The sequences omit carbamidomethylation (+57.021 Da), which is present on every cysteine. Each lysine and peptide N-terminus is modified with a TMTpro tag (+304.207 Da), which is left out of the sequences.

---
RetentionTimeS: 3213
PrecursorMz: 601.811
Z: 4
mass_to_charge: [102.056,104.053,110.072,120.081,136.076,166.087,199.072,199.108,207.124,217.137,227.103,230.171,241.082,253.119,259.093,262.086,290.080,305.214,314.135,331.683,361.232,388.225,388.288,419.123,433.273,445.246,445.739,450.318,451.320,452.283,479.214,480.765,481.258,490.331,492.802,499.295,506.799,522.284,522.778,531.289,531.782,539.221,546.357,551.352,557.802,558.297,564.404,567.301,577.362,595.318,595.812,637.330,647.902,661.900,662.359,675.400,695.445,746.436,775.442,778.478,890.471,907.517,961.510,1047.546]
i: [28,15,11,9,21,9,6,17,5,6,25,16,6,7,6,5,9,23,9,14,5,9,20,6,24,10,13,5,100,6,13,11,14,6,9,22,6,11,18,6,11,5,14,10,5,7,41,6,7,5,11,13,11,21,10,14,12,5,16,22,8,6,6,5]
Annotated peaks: y1+ +K = 451.320; y2+ +I = 564.404; y3+ +M = 695.445; b2+ +GH = 499.295; b3+ +Y = 662.359; b3++ = 331.683; b4+ +L = 775.442; b4++ = 388.225; b5+ +N[Deamidated] = 890.471; b5++ = 445.739; b6+ +A = 961.510; b6++ = 481.258; b7++ +T = 531.782; b8++ +A = 567.301; b9++ +G = 595.812; b7-H2O++ = 522.778; b8-H2O++ = 558.297; b10-H2O++ = 637.330; internal EE-H2O = 241.082; internal EE = 259.093; internal TC = 262.086; internal CE = 290.080; internal CEE = 419.123; imm. E = 102.056; imm. M = 104.053; imm. H = 110.072; imm. Y = 136.076; tag ion = 305.214
Best hit: GHYLN[Deamidated]ATAGTCEEMIK (prob. 50%); or GHYLN[Deamidated]ATAGTCEEMLK (prob. 50%)
The sequence fits with Ile and with Leu.

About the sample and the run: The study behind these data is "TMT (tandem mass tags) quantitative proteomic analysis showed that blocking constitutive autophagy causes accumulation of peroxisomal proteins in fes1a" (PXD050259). Sampled organism(s): Arabidopsis thaliana. Sample details: material: seedlings; medium: MS solid medium. Protein cleavage by trypsin. Fragmentation: HCD; instrument: Q Exactive HF.